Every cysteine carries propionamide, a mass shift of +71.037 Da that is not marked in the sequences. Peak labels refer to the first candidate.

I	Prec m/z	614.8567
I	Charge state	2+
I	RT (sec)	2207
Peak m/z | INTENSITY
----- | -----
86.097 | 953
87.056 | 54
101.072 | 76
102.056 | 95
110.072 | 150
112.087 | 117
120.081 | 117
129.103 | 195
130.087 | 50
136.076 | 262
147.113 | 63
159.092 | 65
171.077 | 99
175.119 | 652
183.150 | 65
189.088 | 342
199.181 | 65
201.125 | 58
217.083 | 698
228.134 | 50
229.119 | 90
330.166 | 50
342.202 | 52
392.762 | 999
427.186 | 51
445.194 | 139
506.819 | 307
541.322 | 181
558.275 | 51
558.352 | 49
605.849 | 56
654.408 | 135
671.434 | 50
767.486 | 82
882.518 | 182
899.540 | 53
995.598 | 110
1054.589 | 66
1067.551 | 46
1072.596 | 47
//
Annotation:
86.097 → imm. L/I
87.056 → imm. N
102.056 → imm. E
112.087 → imm. R-NH3
175.119 → y1
189.088 → a2
201.125 → internal ID-CO
217.083 → b2
228.134 → internal LN
229.119 → internal ID
330.166 → b3
342.202 → internal IDL
392.762 → y6^2
427.186 → b4-H2O
445.194 → b4
506.819 → y8^2
541.322 → y4-NH3
558.275 → b5
558.352 → y4
605.849 → precursor-H2O^2
654.408 → y5-NH3
671.434 → y5
767.486 → y6-NH3
882.518 → y7-NH3
899.540 → y7
995.598 → y8-NH3
1054.589 → b9
Plausible peptides:
#1 SEIDLLNIRR (confidence 0.99)
Calculated monoisotopic mass: 1227.6935 Da | Matched intensity: 82% | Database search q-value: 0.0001 | From protein: Annexin A6 (ANXA6, P08133) | Organism: Homo sapiens | Neutral mass: 1227.699 Da | Order taken from the database: S1-E2, N7-R9

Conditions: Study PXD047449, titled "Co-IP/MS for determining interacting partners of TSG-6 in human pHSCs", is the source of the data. The sample is from Homo sapiens. Conditions of this sample: material: primary hepatic stellate cells; treatment: vehicle (PBS); time: 1 h; extract: anti-His tag co-immunoprecipitation. Cleavage enzyme: trypsin. How were the spectra acquired? On Orbitrap Fusion, using HCD.